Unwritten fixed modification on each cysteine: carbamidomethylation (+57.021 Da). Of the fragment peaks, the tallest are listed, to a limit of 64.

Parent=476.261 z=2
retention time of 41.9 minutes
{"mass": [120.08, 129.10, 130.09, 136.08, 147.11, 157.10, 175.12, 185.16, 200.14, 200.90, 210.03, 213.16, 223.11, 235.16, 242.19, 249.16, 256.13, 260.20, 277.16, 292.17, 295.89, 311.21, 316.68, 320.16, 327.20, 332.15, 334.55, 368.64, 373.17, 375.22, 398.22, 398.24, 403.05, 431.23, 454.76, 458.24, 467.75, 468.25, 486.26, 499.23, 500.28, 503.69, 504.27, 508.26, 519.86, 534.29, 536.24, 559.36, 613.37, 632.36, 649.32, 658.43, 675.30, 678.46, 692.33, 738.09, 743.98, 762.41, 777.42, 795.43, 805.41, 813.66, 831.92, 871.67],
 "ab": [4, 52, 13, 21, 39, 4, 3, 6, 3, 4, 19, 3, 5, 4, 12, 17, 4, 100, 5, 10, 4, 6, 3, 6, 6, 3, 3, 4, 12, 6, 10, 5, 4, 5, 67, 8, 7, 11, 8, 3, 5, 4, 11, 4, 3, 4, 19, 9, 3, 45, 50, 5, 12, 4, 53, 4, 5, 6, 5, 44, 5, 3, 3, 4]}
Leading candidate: (carb)-LYKEDIK [probable, 85%]
Calculated monoisotopic mass: 950.5073 Da | Intensity explained: 61% | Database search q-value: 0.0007 | Protein match: Argininosuccinate lyase (argH, Q3ZYF9) | Organism: Dehalococcoides mccartyi
Labelled peaks: {"147.11": "y1", "260.20": "y2", "375.22": "y3", "504.27": "y4", "632.36": "y5", "316.68": "y5 2+", "795.43": "y6", "398.22": "y6 2+", "157.10": "b1", "320.16": "b2", "692.33": "b5", "805.41": "b6", "130.09": "y1-NH3", "242.19": "y2-H2O", "486.26": "y4-H2O", "777.42": "y6-H2O", "431.23": "b3-NH3", "675.30": "b5-NH3", "129.10": "a1", "292.17": "a2", "467.75": "precursor-NH3 2+", "373.17": "internal KED", "536.24": "internal YKED", "136.08": "immonium Y"}

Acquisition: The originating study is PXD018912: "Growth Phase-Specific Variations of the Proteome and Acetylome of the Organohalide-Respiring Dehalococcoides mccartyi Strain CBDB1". The material is from Dehalococcoides mccartyi CBDB1. The sample: strain: CBDB1; material: cells; medium: carbonate-buffered synthetic medium with acetate, hydrogen and 1,2,3-trichlorobenzene. The peptides come from proteins digested with trypsin.